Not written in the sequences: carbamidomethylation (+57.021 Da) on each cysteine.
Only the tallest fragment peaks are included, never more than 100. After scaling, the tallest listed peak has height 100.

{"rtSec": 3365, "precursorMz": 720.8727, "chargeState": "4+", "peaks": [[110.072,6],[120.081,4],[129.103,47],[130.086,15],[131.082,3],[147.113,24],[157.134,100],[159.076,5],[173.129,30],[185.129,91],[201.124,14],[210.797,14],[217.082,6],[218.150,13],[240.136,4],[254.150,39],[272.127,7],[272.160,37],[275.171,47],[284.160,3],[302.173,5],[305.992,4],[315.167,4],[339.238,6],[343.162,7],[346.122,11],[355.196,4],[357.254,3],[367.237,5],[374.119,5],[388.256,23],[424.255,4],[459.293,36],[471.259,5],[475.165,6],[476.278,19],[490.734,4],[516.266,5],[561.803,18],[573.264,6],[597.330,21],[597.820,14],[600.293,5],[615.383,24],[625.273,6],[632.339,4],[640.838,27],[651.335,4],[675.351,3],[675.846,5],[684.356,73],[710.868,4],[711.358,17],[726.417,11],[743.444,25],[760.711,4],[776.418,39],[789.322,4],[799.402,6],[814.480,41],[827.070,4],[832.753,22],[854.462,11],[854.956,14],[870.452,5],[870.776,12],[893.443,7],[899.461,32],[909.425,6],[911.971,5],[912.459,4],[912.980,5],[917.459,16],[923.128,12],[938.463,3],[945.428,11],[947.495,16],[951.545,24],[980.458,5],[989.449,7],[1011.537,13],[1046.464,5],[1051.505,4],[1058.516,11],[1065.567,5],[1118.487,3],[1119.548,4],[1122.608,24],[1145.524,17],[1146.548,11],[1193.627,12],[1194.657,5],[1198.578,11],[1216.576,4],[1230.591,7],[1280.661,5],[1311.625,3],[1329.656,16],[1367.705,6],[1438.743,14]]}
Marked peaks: 147.113 (y1), 218.150 (y2), 275.171 (y3), 388.256 (y4), 459.293 (y5), 615.383 (y7), 743.444 (y8), 814.480 (y9), 951.545 (y10), 476.278 (y10++), 1065.567 (y11), 1122.608 (y12), 561.803 (y12++), 1193.627 (y13), 597.330 (y13++), 1280.661 (y14), 640.838 (y14++), 1367.705 (y15), 684.356 (y15++), 1438.743 (y16), 776.418 (y17++), 854.462 (y19++), 911.971 (y20++), 947.495 (y21++), 1011.537 (y22++), 760.711 (y24+++), 832.753 (y26+++), 870.452 (y27+++), 899.461 (y28+++), 923.128 (y29+++), 185.129 (b2), 272.160 (b3), 1230.591 (b12), 1329.656 (b13), 129.103 (y1-H2O), 130.086 (y1-NH3), 201.124 (y2-NH3), 726.417 (y8-NH3), 675.351 (y15-H2O++), 675.846 (y15-NH3++), 710.868 (y16-H2O++), 711.358 (y16-NH3++), 254.150 (b3-H2O), 367.237 (b4-H2O), 1311.625 (b13-H2O), 157.134 (a2), 131.082 (internal AS-CO), 159.076 (internal AS), 217.082 (internal TD), 272.127 (internal N[Deamidated]GV), 284.160 (internal SLT-H2O), 302.173 (internal SLT), 315.167 (internal KAN[Deamidated]), 343.162 (internal AN[Deamidated]GV), 346.122 (internal TDE), 374.119 (internal DEE), 475.165 (internal TDEE), 110.072 (immonium H), 854.956 (y19++ isotope)
Shortlist:
- IASLTDEEKAN[Deamidated]GVIASSAGNHAQGVALGAK (confidence 0.98)
Formula: C121H202N36O45
Theoretical neutral mass: 2879.4625 Da
Precursor error: -0.3 ppm
Bonds covered: 26 of 29
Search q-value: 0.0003
Protein match: L-threonine dehydratase catabolic TdcB (tdcB, Q182J9)
Position in protein: 61-90
Precursor neutral mass: 2879.462 Da

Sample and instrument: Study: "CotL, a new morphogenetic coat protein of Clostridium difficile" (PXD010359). Organism of origin: Clostridioides difficile 630. Experimental condition: strain: 630; material: spores; extract: total spore proteins, urea 8 M. Proteins were proteolysed with trypsin. Data were collected with HCD fragmentation on Q Exactive HF.